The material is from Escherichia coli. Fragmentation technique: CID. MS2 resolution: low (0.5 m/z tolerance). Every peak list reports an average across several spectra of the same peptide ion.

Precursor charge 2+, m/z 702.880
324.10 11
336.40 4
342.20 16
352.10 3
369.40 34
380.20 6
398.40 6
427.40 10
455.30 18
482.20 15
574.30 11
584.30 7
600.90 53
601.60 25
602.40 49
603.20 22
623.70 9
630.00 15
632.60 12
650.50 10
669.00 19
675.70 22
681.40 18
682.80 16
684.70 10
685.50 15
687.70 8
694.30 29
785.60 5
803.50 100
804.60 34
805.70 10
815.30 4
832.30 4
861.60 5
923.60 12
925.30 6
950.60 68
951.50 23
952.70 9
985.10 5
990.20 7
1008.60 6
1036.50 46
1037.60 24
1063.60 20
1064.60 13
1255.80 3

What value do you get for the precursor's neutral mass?
Neutral mass = 2 × (m/z − 1.00728) = 1403.745 Da.

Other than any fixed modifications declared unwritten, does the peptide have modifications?
No, there is none to report.

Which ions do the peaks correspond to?
369.40 is y3 | 803.50 is y7 | 950.60 is y8 | 1063.60 is y9 | 600.90 is y10²⁺ | 342.20 is b3 | 455.30 is b4 | 602.40 is b5 | 923.60 is b8 | 1036.50 is b9 | 352.10 is y3-NH3 | 785.60 is y7-H2O | 324.10 is b3-H2O | 584.30 is b5-H2O | 681.40 is b6-H2O | 574.30 is a5 | 1008.60 is a9 | 804.60 is y7 M+1 | 951.50 is y8 M+1 | 1037.60 is b9 M+1 | 1064.60 is y9 M+1

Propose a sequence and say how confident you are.
1. FGHLFPSHLPPR (confidence 0.99)

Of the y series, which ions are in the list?
y3, y7, y8, y9 and y10.

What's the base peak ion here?
The ion y7 accounts for m/z 803.50: the last 7 residues (PSHLPPR), charge 1+.

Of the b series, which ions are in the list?
b3, b4, b5, b8 and b9.